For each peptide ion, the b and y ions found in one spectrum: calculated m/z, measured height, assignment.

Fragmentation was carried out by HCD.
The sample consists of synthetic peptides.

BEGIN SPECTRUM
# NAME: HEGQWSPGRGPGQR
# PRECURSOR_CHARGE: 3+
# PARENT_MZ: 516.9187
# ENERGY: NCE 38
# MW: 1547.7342
|M/Z|rel. int.|label|
|-----|-----|-----|
|641.824|1.000|y12(2+)|
|706.345|0.799|y13(2+)|
|267.109|0.321|b2|
|175.119|0.196|y1|
|514.273|0.159|y5|
|549.284|0.138|y10(2+)|
|456.244|0.106|y9(2+)|
|412.728|0.085|y8(2+)|
|457.252|0.073|y4|
|452.189|0.069|b4|
|613.313|0.055|y11(2+)|
|824.449|0.030|y8|
|638.268|0.029|b5|
|725.300|0.024|b6|
|324.130|0.023|b3|
|911.481|0.012|y9|
|229.130|0.012|y4(2+)|
|360.199|0.010|y3|
|1282.640|0.009|y12|
|303.178|0.007|y2|
|335.691|0.007|y6(2+)|
END SPECTRUM

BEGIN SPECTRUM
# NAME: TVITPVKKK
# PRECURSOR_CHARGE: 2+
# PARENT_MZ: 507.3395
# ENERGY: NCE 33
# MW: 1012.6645
|M/Z|rel. int.|label|
|-----|-----|-----|
|813.556|1.000|y7|
|201.123|0.540|b2|
|147.113|0.494|y1|
|275.208|0.352|y2|
|407.281|0.093|y7(2+)|
END SPECTRUM

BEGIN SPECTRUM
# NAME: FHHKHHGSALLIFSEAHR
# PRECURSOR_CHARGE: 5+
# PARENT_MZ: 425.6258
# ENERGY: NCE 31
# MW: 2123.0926
|M/Z|rel. int.|label|
|-----|-----|-----|
|599.290|1.000|y5|
|285.135|0.666|b2|
|576.794|0.489|b10(2+)|
|746.358|0.446|y6|
|373.683|0.389|y6(2+)|
|512.258|0.337|y4|
|520.252|0.331|b9(2+)|
|383.215|0.319|y3|
|175.119|0.306|y1|
|300.148|0.199|y5(2+)|
|633.336|0.140|b11(2+)|
|312.178|0.116|y2|
|422.194|0.112|b3|
|430.225|0.110|y7(2+)|
|484.734|0.022|b8(2+)|
|386.221|0.021|y10(3+)|
|441.218|0.019|b7(2+)|
|347.171|0.019|b9(3+)|
|256.632|0.016|y4(2+)|
END SPECTRUM

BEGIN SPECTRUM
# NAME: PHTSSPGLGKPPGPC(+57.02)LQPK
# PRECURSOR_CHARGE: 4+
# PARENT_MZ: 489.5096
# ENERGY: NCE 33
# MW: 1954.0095
|M/Z|rel. int.|label|
|-----|-----|-----|
|497.263|1.000|y9(2+)|
|993.519|0.550|y9|
|235.119|0.337|b2|
|244.166|0.253|y2|
|510.231|0.224|b5|
|664.305|0.202|b7|
|896.466|0.202|y8|
|482.603|0.125|y14(3+)|
|448.737|0.122|y8(2+)|
|589.821|0.112|y11(2+)|
|674.874|0.107|y13(2+)|
|799.413|0.078|y7|
|742.392|0.050|y6|
|371.699|0.048|y6(2+)|
|645.339|0.047|y5|
|336.167|0.037|b3|
|147.113|0.030|y1|
|485.308|0.029|y4|
|723.400|0.026|y14(2+)|
|561.310|0.026|y10(2+)|
|304.145|0.025|b6(2+)|
|646.363|0.022|y12(2+)|
|607.320|0.021|b13(2+)|
|423.199|0.020|b4|
|332.656|0.018|b7(2+)|
|255.619|0.008|b5(2+)|
|400.210|0.007|y7(2+)|
|389.198|0.007|b8(2+)|
|431.245|0.006|y12(3+)|
END SPECTRUM

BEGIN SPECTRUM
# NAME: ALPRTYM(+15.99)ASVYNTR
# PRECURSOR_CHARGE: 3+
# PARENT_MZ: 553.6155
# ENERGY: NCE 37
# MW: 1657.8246
|M/Z|rel. int.|label|
|-----|-----|-----|
|553.273|1.000|y4|
|737.859|0.557|y12(2+)|
|652.341|0.412|y5|
|175.119|0.390|y1|
|739.373|0.266|y6|
|185.128|0.231|b2|
|810.410|0.228|y7|
|390.210|0.189|y3|
|689.333|0.090|y11(2+)|
|276.167|0.062|y2|
|702.393|0.054|b6|
|849.429|0.033|b7|
|920.466|0.030|b8|
|635.318|0.028|b11(2+)|
|1007.498|0.022|b9|
|425.218|0.018|b7(2+)|
|504.253|0.017|b9(2+)|
|539.330|0.014|b5|
|1221.557|0.014|y10|
END SPECTRUM

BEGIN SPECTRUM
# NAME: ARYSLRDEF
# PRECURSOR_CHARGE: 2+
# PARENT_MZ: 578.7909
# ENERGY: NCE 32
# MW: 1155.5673
|M/Z|rel. int.|label|
|-----|-----|-----|
|431.730|1.000|b7(2+)|
|929.436|0.685|y7|
|496.251|0.566|b8(2+)|
|374.217|0.305|b6(2+)|
|766.373|0.291|y6|
|166.086|0.290|y1|
|679.341|0.195|y5|
|591.325|0.187|b5|
|228.146|0.098|b2|
END SPECTRUM